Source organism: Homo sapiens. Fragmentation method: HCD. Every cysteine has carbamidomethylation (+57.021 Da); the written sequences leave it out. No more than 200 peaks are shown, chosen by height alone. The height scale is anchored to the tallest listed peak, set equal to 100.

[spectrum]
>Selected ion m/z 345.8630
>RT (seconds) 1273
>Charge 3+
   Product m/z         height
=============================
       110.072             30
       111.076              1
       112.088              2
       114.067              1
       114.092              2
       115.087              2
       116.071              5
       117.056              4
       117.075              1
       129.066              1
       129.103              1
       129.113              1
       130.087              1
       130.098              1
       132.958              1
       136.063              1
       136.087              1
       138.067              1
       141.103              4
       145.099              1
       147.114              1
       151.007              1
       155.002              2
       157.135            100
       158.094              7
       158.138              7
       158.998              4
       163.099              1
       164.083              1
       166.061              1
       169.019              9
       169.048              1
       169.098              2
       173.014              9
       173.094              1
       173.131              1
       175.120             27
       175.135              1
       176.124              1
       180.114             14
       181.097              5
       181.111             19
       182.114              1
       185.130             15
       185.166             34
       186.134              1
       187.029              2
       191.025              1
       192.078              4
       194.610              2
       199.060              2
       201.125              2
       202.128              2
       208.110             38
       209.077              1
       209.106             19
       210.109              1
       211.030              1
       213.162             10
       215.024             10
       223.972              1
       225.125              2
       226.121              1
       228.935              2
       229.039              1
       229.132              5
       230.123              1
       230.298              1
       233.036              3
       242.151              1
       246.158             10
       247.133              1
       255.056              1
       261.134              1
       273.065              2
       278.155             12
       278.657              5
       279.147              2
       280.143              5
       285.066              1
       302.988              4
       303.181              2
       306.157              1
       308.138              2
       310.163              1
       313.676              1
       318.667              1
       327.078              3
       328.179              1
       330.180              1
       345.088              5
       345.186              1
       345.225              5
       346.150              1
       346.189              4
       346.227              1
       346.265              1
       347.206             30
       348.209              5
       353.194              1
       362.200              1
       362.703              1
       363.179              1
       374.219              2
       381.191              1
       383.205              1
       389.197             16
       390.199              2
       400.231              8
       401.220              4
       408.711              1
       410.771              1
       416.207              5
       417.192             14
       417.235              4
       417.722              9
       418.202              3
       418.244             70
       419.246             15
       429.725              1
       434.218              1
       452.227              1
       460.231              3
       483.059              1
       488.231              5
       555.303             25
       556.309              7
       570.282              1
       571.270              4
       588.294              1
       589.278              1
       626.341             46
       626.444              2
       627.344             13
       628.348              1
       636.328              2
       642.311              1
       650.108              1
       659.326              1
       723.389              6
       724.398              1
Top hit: AIQPAHATAR
ID confidence: 99%
Mods: none; Monoisotopic mass: 1034.5621 Da; Precursor mass error: +4.9 ppm; Share of listed intensity explained: 59%; Protein match: Acetyl-coenzyme A thioesterase (ACOT12, Q8WYK0); Organism: Homo sapiens; Measured neutral mass: 1034.567 Da
Ions assigned: 110.072 (imm. H), 111.076 (imm. H M+1), 112.088 (imm. R-NH3), 129.113 (imm. R), 141.103 (int. PA-CO), 145.099 (int. AT-CO), 157.135 (a(2)), 158.094 (y(1)-NH3), 158.138 (a(2) M+1), 169.098 (int. PA), 173.094 (int. AT), 175.120 (y(1)), 176.124 (y(1) M+1), 181.111 (int. AH-CO), 182.114 (int. AH-CO M+1), 185.130 (b(2)), 186.134 (b(2) M+1), 209.106 (int. AH), 210.109 (int. AH M+1), 226.121 (int. QP), 229.132 (y(2)-NH3), 242.151 (int. IQ), 246.158 (y(2)), 278.155 (y(5)^2), 278.657 (y(5)^2 M+1), 280.143 (int. AHA), 306.157 (int. PAH), 313.676 (y(6)^2), 330.180 (y(3)-NH3), 353.194 (y(7)-H2O^2), 362.200 (y(7)^2), 381.191 (int. AHAT), 400.231 (y(4)-H2O), 401.220 (y(4)-NH3), 417.722 (y(8)-NH3^2), 418.244 (y(4)), 419.246 (y(4) M+1), 434.218 (int. QPAH), 555.303 (y(5)), 556.309 (y(5) M+1), 626.341 (y(6)), 627.344 (y(6) M+1), 628.348 (y(6) M+2), 723.389 (y(7)), 724.398 (y(7) M+1)